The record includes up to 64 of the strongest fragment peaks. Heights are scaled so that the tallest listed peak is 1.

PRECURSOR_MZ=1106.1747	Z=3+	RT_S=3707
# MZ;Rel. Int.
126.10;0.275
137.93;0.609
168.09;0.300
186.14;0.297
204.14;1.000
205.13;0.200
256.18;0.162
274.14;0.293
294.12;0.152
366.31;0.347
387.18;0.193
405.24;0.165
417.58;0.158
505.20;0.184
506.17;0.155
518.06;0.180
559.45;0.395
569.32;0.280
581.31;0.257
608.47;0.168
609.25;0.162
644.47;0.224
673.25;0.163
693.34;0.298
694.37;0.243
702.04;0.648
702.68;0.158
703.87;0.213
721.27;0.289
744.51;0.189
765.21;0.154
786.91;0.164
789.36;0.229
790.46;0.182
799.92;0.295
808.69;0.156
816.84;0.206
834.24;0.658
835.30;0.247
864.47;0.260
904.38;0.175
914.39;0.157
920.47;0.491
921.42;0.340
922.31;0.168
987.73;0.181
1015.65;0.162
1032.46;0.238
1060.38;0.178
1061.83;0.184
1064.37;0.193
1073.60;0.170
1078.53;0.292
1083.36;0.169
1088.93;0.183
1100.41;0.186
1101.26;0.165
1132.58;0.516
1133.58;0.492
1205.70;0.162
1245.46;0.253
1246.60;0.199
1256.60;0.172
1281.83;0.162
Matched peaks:
204.14 y(2)+
505.20 y(4)+
789.36 y(6)+
904.38 y(7)+
1032.46 y(8)+
1245.46 y(10)+
786.91 y(13)++
1015.65 y(17)++
721.27 b(6)+
834.24 b(7)+
417.58 b(7)++
1060.38 b(9)+
559.45 b(10)++
644.47 b(12)++
702.04 b(13)++
186.14 y(2)-H2O+
914.39 b(8)-NH3+
799.92 b(15)-H2O++
920.47 b(17)-H2O++
835.30 b(7)+ 13C
1246.60 y(10)+ 13C
Likeliest peptide: DHNCHNLPEGVADLTQIDVNVQDHFWDGK (firm)
Modified residues: none | Elemental formula: C143H210N42O48S | Calculated monoisotopic mass: 3315.5003 Da | Error: +0.6 ppm | Matched intensity: 40% | Bonds covered: 13 of 28 | Observed mass: 3315.502 Da | Order not fixed by the main ion series: D1-N6, P8-E9, V11-A12, L14-Q16, I17-V19, N20-V21, H24-F25, W26-D27, G28-K29

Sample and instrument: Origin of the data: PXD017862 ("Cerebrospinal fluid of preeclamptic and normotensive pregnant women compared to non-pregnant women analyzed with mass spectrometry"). The sample originates from Homo sapiens. CSF (1 mL) taken before anesthetic administration, centrifuged within one hour, stored at -80 °C; label-free LC-MS/MS on an Orbitrap Fusion Lumos. Proteolysis was carried out with trypsin. MS2 spectra: HCD, acquired on Orbitrap Fusion Lumos. MS2 resolution: low (0.5 m/z tolerance).